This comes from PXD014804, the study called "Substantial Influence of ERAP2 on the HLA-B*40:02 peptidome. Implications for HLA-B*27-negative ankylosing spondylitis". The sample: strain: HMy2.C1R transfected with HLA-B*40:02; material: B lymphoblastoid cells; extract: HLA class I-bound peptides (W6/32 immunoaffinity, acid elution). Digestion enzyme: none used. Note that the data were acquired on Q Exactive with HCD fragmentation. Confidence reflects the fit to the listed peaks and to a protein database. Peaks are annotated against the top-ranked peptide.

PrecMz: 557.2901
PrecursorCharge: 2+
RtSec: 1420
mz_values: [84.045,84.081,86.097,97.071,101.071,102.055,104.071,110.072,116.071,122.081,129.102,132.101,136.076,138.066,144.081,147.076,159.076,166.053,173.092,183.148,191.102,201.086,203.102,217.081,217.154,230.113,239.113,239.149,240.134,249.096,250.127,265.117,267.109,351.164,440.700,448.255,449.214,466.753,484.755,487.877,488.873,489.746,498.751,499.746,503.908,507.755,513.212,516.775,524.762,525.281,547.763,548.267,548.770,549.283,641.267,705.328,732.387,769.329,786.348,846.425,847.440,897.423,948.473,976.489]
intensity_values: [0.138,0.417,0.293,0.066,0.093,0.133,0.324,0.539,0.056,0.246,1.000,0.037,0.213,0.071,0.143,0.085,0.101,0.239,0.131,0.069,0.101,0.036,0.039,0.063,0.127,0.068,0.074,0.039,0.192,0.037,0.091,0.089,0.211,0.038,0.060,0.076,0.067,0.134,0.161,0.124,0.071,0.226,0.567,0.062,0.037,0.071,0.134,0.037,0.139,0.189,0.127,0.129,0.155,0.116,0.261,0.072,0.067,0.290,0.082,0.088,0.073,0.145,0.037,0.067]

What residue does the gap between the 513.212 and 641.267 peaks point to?
Here the gap is 128.055, a match for glutamine (Q) with its residue mass of 128.059.

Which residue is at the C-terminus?
Valine, i.e. V.

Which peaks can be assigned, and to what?
y2 +VV: 217.154
b2 +HE: 267.109
b4 +M[+15.9949]V: 513.212
b5 +Q: 641.267
b6 +Q: 769.329
b7 +K: 897.423
b7^2+: 449.214
b8^2+ +V: 498.751
b2-18: 249.096
b6-64: 705.328
b7-17^2+: 440.700
b8-18^2+: 489.746
a2: 239.113
precursor-17^2+: 548.770
imm. E-18: 84.045
imm. K-17: 84.081
imm. Q: 101.071
imm. E: 102.055
imm. H: 110.072

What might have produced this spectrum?
HEM[+15.9949]VQQKVV
Certainty: 0.99

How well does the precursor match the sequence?
Calculated m/z 557.2897 implies an error of +0.7 ppm.

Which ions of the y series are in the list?
y2.

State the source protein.
Phosphoinositide 3-kinase regulatory subunit 4 (PIK3R4, Q99570), residues 534 to 542.